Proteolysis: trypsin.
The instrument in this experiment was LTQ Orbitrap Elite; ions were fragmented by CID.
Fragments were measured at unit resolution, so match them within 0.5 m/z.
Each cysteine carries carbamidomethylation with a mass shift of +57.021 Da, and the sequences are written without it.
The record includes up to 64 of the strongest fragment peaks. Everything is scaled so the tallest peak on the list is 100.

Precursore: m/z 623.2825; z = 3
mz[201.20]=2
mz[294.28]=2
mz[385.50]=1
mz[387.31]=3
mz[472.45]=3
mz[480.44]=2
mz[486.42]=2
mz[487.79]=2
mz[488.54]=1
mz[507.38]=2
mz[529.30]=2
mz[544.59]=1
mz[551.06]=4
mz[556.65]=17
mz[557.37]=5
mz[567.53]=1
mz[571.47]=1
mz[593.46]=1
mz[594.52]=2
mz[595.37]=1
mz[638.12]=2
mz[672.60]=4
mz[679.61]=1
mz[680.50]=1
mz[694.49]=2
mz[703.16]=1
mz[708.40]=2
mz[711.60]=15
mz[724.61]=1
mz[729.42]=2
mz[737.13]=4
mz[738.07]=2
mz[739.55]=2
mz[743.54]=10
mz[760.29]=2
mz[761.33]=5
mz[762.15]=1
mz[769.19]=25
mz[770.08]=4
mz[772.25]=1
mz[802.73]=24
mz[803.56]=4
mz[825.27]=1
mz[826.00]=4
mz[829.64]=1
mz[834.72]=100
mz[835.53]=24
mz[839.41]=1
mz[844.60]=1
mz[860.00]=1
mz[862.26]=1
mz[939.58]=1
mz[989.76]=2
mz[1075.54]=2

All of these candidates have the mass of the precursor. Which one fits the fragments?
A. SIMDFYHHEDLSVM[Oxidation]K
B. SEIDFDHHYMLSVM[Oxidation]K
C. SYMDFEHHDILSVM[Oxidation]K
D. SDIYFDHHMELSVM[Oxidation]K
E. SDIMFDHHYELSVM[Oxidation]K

The peptide is SIMDFYHHEDLSVM[Oxidation]K (A). Matched b and y ions by option: 14 for A, 10 for B, 7 for C, 6 for D and 8 for E.

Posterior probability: 0.99
Ions assigned: b2 at 201.20; y4 at 480.44; y8++ at 487.79; y9++ at 556.65; y11++ at 711.60; b6-H2O at 739.55; y12++ at 769.19; y13++ at 834.72